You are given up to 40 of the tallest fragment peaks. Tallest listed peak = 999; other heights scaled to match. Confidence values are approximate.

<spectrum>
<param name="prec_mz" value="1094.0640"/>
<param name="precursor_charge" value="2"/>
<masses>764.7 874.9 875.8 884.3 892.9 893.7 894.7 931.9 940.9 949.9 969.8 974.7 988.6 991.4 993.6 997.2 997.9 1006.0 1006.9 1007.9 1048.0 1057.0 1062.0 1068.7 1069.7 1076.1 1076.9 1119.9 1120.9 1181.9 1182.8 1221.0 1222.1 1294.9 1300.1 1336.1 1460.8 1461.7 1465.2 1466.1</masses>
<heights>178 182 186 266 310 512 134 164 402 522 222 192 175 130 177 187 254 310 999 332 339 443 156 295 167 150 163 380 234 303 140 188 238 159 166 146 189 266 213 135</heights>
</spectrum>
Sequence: LSHSLLLEILTDEGSGTMITG (confidence 99%)
Modified residues: none | Molecular formula: C94H159N23O34S | Monoisotopic mass: 2186.1141 Da | Mass error: -0.3 ppm | Bonds covered: 10 of 20 | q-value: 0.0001 | Observed mass: 2186.113 Da | Order not shown by the fragments: L1-L7, G14-T17, I19-T20
Assigned peaks:
1068.7 y11
1181.9 y12
1294.9 y13
764.7 b7
893.7 b8
1006.9 b9
1119.9 b10
1221.0 b11
1336.1 b12
1465.2 b13
884.3 b17++
949.9 b18++
1057.0 b20++
875.8 b8-H2O
894.7 b8 iso1
1007.9 b9 iso1
1069.7 y11 iso1
1120.9 b10 iso1
1182.8 y12 iso1
1466.1 b13 iso1

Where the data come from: The sample derives from Selaginella moellendorffii. The sample: run type: fraction series; material: green tissue; extract: native protein extract, size exclusion chromatography; fraction: SEC fraction 26. For digestion, trypsin was used. Mass spectrometer used: Orbitrap Fusion Lumos. Fragment masses are of low resolution, good to about 0.5 m/z.